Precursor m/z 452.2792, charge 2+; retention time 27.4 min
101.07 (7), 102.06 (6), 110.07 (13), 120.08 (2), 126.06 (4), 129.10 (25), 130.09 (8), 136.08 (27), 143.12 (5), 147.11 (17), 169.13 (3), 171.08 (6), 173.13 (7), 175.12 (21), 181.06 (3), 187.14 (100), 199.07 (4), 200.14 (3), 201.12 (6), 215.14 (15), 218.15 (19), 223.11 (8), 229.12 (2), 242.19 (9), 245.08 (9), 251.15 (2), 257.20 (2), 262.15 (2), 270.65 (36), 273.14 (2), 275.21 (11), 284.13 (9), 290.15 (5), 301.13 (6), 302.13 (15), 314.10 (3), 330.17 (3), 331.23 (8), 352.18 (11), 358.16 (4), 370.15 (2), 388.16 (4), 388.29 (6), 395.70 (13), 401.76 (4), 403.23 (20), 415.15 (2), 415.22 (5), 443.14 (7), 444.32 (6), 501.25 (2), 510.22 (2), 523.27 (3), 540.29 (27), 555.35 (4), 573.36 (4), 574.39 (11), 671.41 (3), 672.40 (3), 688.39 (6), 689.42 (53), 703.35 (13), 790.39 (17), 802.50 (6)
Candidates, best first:
  TLDSVLKK (0.99)
Monoisotopic mass: 902.5437 Da
Precursor mass error: +0.2 ppm
Matched intensity: 43%
Cleavages seen: 6 of 7
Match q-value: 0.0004
Residues whose order the peaks leave open: S4-V5
Peak labels:
129.10	y1-H2O
130.09	y1-NH3
147.11	y1
187.14	a2
215.14	b2
257.20	y2-H2O
275.21	y2
284.13	int(DSV-H2O)
302.13	int(DSV)
330.17	b3
388.29	y3
401.76	y7^2
415.22	int(LDSV)
574.39	y5
671.41	y6-H2O
689.42	y6
802.50	y7
Looks chimeric with: LSYHIDR, 2+, precursor 452.24. Ions: y1 175.12, b2 201.12, y2 290.15, y3 403.23, b4 501.25, y4 540.29, y5 703.35, y6 790.39

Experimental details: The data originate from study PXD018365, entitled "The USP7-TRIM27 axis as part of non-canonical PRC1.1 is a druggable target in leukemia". Taxonomy: Homo sapiens. Experimental condition: strain: K562; genotype: expressing GFP-RING1B; treatment: vehicle (DMSO); extract: GFP-Trap pull-down. Cleavage enzyme: trypsin. Run on Q Exactive, fragmented with HCD.